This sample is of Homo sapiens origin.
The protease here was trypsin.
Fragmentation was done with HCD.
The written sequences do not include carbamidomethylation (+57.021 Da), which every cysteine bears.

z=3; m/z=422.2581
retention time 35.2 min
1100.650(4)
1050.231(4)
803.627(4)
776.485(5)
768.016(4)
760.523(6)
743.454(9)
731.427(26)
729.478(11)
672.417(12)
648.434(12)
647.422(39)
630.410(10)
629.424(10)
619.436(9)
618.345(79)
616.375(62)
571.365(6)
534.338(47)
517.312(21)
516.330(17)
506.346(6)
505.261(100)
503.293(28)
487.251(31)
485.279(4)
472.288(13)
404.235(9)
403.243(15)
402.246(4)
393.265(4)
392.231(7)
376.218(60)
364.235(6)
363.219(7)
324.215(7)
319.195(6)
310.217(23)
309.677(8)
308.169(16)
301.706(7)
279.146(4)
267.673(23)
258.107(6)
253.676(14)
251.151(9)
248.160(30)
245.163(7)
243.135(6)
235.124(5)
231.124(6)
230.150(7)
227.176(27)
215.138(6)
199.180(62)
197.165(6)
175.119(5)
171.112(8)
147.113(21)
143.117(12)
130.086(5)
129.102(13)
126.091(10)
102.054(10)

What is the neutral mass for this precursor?
The neutral mass is 1263.752 Da, from (m/z − 1.00728) × 3.

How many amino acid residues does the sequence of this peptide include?
Number of residues: 11.

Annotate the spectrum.
147.113 is y1 +K; 248.160 is y2 +T; 319.195 is y3 +A; 376.218 is y4 +G; 505.261 is y5 +E; 618.345 is y6 +I; 309.677 is y6++; 731.427 is y7 +I; 171.112 is b1 +(+42.01)-K; 308.169 is b2 +H; 534.338 is b4 +IL; 267.673 is b4++; 647.422 is b5 +I; 324.215 is b5++; 129.102 is y1-H2O; 130.086 is y1-NH3; 230.150 is y2-H2O; 487.251 is y5-H2O; 403.243 is b3-H2O; 516.330 is b4-H2O; 517.312 is b4-NH3; 1100.650 is b10-H2O; 143.117 is a1; 506.346 is a4; 199.180 is internal IL-CO; 215.138 is internal IE-CO; 227.176 is internal IL; 243.135 is internal IE; 251.151 is internal HI; 258.107 is internal EGA; 364.235 is internal HIL; 102.054 is immonium E

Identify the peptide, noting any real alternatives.
(+42.01)-KHILIIEGATK, probability 99%